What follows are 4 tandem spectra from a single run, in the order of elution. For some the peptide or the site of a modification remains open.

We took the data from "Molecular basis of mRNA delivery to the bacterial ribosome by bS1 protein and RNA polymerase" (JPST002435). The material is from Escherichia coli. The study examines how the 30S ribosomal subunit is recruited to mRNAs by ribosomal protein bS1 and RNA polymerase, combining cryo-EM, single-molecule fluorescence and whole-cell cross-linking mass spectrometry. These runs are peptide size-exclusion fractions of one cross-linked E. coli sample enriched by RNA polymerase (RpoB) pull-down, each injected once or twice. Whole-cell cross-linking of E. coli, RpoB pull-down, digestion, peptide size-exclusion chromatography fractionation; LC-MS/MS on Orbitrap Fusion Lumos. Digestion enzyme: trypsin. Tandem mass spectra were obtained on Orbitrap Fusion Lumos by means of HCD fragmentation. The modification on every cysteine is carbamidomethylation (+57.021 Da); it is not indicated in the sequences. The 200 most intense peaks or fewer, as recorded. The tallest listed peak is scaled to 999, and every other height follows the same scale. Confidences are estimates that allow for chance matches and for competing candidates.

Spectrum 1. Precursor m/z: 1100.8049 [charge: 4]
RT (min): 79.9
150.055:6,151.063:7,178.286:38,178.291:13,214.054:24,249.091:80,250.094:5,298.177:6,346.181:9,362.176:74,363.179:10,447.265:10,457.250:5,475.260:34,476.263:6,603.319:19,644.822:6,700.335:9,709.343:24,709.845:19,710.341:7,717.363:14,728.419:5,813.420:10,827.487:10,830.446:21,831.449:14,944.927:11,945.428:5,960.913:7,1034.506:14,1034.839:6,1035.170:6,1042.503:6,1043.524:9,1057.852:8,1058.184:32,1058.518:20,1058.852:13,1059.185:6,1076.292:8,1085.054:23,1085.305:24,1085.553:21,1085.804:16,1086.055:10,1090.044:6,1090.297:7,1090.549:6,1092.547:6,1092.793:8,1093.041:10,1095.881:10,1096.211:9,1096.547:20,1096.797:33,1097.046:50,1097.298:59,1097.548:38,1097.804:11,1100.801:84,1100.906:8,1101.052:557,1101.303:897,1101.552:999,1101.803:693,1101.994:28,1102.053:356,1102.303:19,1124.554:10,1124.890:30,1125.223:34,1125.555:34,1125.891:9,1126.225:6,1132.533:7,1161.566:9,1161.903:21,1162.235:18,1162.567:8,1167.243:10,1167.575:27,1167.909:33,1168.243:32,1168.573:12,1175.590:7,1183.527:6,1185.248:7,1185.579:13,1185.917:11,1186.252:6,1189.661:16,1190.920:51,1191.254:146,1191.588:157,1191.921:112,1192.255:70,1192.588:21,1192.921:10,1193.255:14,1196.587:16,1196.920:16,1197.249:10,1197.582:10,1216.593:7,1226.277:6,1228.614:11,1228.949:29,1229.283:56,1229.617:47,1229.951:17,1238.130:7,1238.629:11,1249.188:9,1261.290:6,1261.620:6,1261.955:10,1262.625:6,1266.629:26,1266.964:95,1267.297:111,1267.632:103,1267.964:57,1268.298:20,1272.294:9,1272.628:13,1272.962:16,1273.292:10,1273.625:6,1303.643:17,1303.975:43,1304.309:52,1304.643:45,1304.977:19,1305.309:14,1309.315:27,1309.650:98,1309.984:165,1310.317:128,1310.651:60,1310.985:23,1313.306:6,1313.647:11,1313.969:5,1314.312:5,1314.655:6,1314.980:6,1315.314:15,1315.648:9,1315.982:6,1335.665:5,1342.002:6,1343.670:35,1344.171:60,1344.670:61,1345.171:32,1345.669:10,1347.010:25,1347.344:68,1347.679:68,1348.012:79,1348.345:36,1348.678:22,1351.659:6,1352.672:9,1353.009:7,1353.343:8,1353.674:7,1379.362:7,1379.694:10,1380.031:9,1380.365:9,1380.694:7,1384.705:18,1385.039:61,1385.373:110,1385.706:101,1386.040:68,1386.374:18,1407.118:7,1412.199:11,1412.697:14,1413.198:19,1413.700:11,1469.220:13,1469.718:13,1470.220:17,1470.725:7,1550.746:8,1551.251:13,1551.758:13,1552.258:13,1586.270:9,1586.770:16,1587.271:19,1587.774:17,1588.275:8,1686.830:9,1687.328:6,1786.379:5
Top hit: TM[Oxidation]LLQNIAQSIAYNHPDCVLMVLLIDERPE[Methyl]EVTEMQR
Match confidence: 10%
Competing matches: TM[Oxidation]LLQNIAQSIAYNHPDCVLMVLLIDERPEE[Methyl]VTEMQR (10%); TM[Oxidation]LLQNIAQSIAYNHPDCVLMVLLIDERPEEVTE[Methyl]MQR (10%)
The fragments leave the site open.
Annotated peaks for the first candidate:
- b2, 249.091
- b2 isotope, 250.094
- b3-CH4SO, 298.177
- b3, 362.176
- b3 isotope, 363.179
- a4, 447.265
- b4-H2O, 457.250
- b4, 475.260
- b4 isotope, 476.263
- b5, 603.319
- y10²⁺, 644.822
- b6-NH3, 700.335
- y11²⁺, 709.343
- y11²⁺ isotope, 709.845
- y11²⁺ 2nd isotope, 710.341
- b6, 717.363
- b7-NH3, 813.420
- b7, 830.446
- b7 isotope, 831.449
- y26³⁺, 1057.852
- prec-NH3⁴⁺, 1096.547
- prec-NH3⁴⁺ isotope, 1096.797
- prec-NH3⁴⁺ 2nd isotope, 1097.046
- prec-NH3⁴⁺ 3rd isotope, 1097.298
- prec⁴⁺, 1100.801
- y28³⁺, 1124.554
- y28³⁺ isotope, 1124.890
- y28³⁺ 2nd isotope, 1125.223
- y28³⁺ 3rd isotope, 1125.555
- y9, 1132.533
- y29³⁺, 1167.243
- y29³⁺ isotope, 1167.575
- y29³⁺ 2nd isotope, 1167.909
- y29³⁺ 3rd isotope, 1168.243
- y30³⁺, 1190.920
- y30³⁺ isotope, 1191.254
- y30³⁺ 2nd isotope, 1191.588
- y30³⁺ 3rd isotope, 1191.921
- y31³⁺, 1228.614
- y31³⁺ isotope, 1228.949
- y31³⁺ 2nd isotope, 1229.283
- y31³⁺ 3rd isotope, 1229.617
- y32³⁺, 1266.629
- y32³⁺ isotope, 1266.964
- y32³⁺ 2nd isotope, 1267.297
- y32³⁺ 3rd isotope, 1267.632
- y33³⁺, 1309.315
- y33³⁺ isotope, 1309.650
- y33³⁺ 2nd isotope, 1309.984
- y33³⁺ 3rd isotope, 1310.317
- y22²⁺, 1343.670
- y22²⁺ isotope, 1344.171
- y22²⁺ 2nd isotope, 1344.670
- y22²⁺ 3rd isotope, 1345.171
- y34³⁺, 1347.010
- y34³⁺ isotope, 1347.344
- y34³⁺ 2nd isotope, 1347.679
- y34³⁺ 3rd isotope, 1348.012
- y35³⁺, 1384.705
- y35³⁺ isotope, 1385.039
- y35³⁺ 2nd isotope, 1385.373
- y35³⁺ 3rd isotope, 1385.706
- y23²⁺, 1412.199
- y23²⁺ isotope, 1412.697
- y23²⁺ 2nd isotope, 1413.198
- y23²⁺ 3rd isotope, 1413.700
- y24²⁺, 1469.220
- y24²⁺ isotope, 1469.718
- y24²⁺ 2nd isotope, 1470.220
- y24²⁺ 3rd isotope, 1470.725
- y25²⁺, 1550.746
- y25²⁺ isotope, 1551.251
- y25²⁺ 2nd isotope, 1551.758
- y25²⁺ 3rd isotope, 1552.258
- y26²⁺, 1586.270
- y26²⁺ isotope, 1586.770
- y26²⁺ 2nd isotope, 1587.271
- y26²⁺ 3rd isotope, 1587.774

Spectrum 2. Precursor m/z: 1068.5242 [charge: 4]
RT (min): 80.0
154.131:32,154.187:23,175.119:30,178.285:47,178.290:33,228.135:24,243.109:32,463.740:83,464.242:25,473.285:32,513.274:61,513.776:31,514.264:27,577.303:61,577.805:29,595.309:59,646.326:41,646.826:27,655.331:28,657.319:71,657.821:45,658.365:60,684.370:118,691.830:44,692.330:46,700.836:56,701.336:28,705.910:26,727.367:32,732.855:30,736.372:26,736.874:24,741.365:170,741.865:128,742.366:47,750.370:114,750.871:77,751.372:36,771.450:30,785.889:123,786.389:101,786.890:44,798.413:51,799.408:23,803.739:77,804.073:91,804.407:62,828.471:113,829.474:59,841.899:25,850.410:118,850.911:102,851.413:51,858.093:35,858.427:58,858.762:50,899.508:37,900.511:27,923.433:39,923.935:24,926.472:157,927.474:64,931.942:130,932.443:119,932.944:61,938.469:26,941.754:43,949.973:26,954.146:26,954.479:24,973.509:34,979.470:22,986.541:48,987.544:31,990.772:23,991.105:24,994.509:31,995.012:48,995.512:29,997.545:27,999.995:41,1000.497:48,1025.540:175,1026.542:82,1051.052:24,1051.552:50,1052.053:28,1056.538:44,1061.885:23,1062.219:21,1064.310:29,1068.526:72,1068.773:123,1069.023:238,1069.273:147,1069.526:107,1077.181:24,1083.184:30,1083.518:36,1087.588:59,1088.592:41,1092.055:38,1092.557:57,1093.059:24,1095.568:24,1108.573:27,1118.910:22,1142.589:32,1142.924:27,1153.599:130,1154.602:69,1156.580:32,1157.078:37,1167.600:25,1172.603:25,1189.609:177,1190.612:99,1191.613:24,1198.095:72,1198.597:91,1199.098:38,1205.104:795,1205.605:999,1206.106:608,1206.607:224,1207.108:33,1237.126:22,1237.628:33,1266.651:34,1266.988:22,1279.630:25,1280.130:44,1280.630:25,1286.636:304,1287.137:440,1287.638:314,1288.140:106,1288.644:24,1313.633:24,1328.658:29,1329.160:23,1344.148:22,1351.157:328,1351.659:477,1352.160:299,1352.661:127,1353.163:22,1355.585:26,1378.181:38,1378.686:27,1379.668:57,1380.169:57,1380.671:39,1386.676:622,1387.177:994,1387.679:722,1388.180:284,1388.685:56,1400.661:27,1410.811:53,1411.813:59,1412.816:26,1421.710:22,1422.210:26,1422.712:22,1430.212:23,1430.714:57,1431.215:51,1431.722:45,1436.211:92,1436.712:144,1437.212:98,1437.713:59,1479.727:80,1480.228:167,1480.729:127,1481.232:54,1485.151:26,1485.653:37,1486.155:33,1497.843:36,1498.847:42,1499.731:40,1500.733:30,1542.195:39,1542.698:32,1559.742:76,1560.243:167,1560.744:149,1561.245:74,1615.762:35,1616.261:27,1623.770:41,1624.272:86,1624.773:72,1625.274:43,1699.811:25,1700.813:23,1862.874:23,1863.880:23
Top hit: RIEDGINQVQCSVAEYPEAITYLLEQYDRVE[Methyl]AEEAR
Match confidence: 25%
Competing matches: RIEDGINQVQCSVAEYPEAITYLLEQYDRVEAE[Methyl]EAR (25%); RIEDGINQVQCSVAEYPEAITYLLEQYDRVEAEE[Methyl]AR (25%); RIEDGINQVQCSVAEYPEAITYLLEQYDR[Methyl]VEAEEAR (10%)
The fragments leave the site open.
Annotated peaks for the first candidate:
- y1, 175.119
- internal IN, 228.135
- internal NQ, 243.109
- b8²⁺, 463.740
- b8²⁺ isotope, 464.242
- b9²⁺, 513.274
- b9²⁺ isotope, 513.776
- b4, 514.264
- b10²⁺, 577.303
- b10²⁺ isotope, 577.805
- b11²⁺, 657.319
- b11²⁺ isotope, 657.821
- b6, 684.370
- b12-H2O²⁺, 691.830
- b12-H2O²⁺ isotope, 692.330
- b12²⁺, 700.836
- b12²⁺ isotope, 701.336
- b13-H2O²⁺, 741.365
- b13-H2O²⁺ isotope, 741.865
- b13-H2O²⁺ 2nd isotope, 742.366
- b13²⁺, 750.370
- b13²⁺ isotope, 750.871
- b13²⁺ 2nd isotope, 751.372
- b14²⁺, 785.889
- b14²⁺ isotope, 786.389
- b14²⁺ 2nd isotope, 786.890
- b7, 798.413
- y20³⁺, 803.739
- y20³⁺ isotope, 804.073
- y20³⁺ 2nd isotope, 804.407
- b15-NH3²⁺, 841.899
- b15²⁺, 850.410
- b15²⁺ isotope, 850.911
- b15²⁺ 2nd isotope, 851.413
- y21³⁺, 858.093
- y21³⁺ isotope, 858.427
- y21³⁺ 2nd isotope, 858.762
- b16-NH3²⁺, 923.433
- b16-NH3²⁺ isotope, 923.935
- b8, 926.472
- b8 isotope, 927.474
- b16²⁺, 931.942
- b16²⁺ isotope, 932.443
- b16²⁺ 2nd isotope, 932.944
- y8, 973.509
- a9, 997.545
- y16²⁺, 999.995
- y16²⁺ isotope, 1000.497
- b9, 1025.540
- b9 isotope, 1026.542
- y17²⁺, 1056.538
- prec⁴⁺, 1068.526
- prec⁴⁺ isotope, 1068.773
- prec⁴⁺ 2nd isotope, 1069.023
- prec⁴⁺ 3rd isotope, 1069.273
- y18²⁺, 1092.055
- y18²⁺ isotope, 1092.557
- y18²⁺ 2nd isotope, 1093.059
- b10, 1153.599
- b10 isotope, 1154.602
- y19²⁺, 1156.580
- y19²⁺ isotope, 1157.078
- y20²⁺, 1205.104
- y20²⁺ isotope, 1205.605
- y20²⁺ 2nd isotope, 1206.106
- y20²⁺ 3rd isotope, 1206.607
- y21²⁺, 1286.636
- y21²⁺ isotope, 1287.137
- y21²⁺ 2nd isotope, 1287.638
- y21²⁺ 3rd isotope, 1288.140
- b11, 1313.633
- y22²⁺, 1351.157
- y22²⁺ isotope, 1351.659
- y22²⁺ 2nd isotope, 1352.160
- y22²⁺ 3rd isotope, 1352.661
- y11, 1379.668
- y11 isotope, 1380.671
- y23²⁺, 1386.676
- y23²⁺ isotope, 1387.177
- y23²⁺ 2nd isotope, 1387.679
- y23²⁺ 3rd isotope, 1388.180
- b12, 1400.661
- y24²⁺, 1436.211
- y24²⁺ isotope, 1436.712
- y24²⁺ 2nd isotope, 1437.212
- y24²⁺ 3rd isotope, 1437.713
- y25²⁺, 1479.727
- y25²⁺ isotope, 1480.228
- y25²⁺ 2nd isotope, 1480.729
- y25²⁺ 3rd isotope, 1481.232
- b13, 1499.731
- b13 isotope, 1500.733
- y26²⁺, 1559.742
- y26²⁺ isotope, 1560.243
- y26²⁺ 2nd isotope, 1560.744
- y26²⁺ 3rd isotope, 1561.245
- y27²⁺, 1623.770
- y27²⁺ isotope, 1624.272
- y27²⁺ 2nd isotope, 1624.773
- y27²⁺ 3rd isotope, 1625.274
- b15, 1699.811
- b15 isotope, 1700.813
- b16, 1862.874
- b16 isotope, 1863.880

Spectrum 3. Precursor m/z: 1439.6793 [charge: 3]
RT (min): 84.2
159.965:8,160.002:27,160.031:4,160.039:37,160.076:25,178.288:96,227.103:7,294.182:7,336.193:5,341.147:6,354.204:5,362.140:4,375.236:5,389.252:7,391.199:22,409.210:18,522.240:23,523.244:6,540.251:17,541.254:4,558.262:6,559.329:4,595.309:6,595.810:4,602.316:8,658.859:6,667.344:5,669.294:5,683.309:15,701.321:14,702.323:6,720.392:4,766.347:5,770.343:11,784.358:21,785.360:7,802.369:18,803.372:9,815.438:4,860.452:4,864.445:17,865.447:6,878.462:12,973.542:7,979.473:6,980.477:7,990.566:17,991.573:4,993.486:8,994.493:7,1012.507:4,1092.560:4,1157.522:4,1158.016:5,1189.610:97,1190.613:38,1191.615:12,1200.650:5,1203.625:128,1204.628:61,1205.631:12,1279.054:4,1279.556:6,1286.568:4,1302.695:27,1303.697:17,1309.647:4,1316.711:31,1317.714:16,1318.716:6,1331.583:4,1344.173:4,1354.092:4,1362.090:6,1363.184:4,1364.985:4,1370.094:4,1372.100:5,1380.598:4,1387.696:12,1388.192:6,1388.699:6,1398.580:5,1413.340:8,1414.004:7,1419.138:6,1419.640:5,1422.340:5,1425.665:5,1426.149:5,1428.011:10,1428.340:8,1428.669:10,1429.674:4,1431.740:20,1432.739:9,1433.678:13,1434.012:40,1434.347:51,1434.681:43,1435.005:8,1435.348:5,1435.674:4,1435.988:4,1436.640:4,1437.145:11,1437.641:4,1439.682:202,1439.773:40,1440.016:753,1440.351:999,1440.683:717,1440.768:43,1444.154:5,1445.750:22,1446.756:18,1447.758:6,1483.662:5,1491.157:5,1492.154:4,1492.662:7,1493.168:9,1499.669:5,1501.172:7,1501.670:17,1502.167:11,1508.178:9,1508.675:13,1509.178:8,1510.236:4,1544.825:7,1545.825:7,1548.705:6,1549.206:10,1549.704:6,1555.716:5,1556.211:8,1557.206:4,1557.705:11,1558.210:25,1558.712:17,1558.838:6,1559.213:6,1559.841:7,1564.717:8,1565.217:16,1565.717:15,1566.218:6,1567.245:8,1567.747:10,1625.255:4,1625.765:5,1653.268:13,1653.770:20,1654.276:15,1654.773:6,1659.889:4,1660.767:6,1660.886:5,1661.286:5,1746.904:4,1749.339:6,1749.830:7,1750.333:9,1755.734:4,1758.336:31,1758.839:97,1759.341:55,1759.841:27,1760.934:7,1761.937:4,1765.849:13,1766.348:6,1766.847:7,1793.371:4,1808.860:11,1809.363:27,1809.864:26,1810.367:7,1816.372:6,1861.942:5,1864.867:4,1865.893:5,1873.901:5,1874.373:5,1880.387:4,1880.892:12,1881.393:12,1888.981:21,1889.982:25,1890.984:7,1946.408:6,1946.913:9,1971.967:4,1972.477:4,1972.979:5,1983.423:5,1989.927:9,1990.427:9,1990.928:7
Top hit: none found

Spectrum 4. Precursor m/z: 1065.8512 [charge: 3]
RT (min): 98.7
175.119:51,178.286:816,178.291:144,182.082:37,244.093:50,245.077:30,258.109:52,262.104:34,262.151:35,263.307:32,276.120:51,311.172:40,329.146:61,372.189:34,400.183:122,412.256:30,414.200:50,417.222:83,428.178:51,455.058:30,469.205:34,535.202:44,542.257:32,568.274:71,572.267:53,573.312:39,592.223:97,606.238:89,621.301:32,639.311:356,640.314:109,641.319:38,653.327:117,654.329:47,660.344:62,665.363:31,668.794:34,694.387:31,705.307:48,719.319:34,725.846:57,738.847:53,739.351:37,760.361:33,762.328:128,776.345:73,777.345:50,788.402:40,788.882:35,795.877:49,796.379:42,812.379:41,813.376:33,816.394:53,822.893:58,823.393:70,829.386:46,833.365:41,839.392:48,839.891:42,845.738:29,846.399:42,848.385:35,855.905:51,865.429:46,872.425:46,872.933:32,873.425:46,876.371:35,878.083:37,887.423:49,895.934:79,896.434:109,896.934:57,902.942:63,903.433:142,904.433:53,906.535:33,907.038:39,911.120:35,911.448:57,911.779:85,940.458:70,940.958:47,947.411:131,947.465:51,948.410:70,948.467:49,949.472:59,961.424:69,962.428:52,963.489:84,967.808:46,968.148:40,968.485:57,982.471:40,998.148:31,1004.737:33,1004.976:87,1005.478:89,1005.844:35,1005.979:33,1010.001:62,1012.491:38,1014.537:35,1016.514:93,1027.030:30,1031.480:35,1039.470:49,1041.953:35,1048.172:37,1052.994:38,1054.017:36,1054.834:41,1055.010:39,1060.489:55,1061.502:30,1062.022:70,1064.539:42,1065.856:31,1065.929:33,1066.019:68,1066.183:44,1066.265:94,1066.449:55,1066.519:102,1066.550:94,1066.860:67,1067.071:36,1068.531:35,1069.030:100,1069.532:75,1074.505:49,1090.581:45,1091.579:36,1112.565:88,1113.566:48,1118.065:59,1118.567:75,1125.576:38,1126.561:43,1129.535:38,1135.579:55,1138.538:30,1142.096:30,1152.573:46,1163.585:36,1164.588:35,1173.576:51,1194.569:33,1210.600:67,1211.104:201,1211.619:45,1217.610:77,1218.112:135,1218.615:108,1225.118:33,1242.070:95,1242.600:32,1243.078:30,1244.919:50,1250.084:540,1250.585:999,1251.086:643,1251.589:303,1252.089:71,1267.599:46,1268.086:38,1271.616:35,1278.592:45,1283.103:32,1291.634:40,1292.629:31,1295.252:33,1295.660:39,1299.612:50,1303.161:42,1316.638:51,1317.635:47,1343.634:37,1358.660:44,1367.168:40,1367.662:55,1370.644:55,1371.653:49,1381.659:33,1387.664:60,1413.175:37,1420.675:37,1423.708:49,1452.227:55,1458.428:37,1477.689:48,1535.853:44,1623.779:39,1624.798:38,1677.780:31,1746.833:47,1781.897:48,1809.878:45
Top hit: AAGEAPAAPQVTAEDASASLAE[Methyl]LLNAGLGGSDNE[Methyl]
Match confidence: 85%
Annotated peaks:
- y2-H2O, 258.109
- y2, 276.120
- b4, 329.146
- a5, 372.189
- b5, 400.183
- y5, 535.202
- b7, 568.274
- y6, 592.223
- b8-H2O, 621.301
- b8, 639.311
- b8 isotope, 640.314
- b8 2nd isotope, 641.319
- y7, 705.307
- y8, 762.328
- y9, 833.365
- y10, 947.411
- y10 isotope, 948.410
- b11, 963.489
- y11, 1060.489
- prec³⁺, 1065.856
- prec³⁺ isotope, 1066.183
- prec³⁺ 2nd isotope, 1066.519
- prec³⁺ 3rd isotope, 1066.860
- b13, 1135.579
- y12, 1173.576
- y13-NH3, 1299.612
- y13, 1316.638
- y13 isotope, 1317.635
- y14-NH3, 1370.644
- y14-NH3 isotope, 1371.653
- y14, 1387.664
- b19-H2O, 1677.780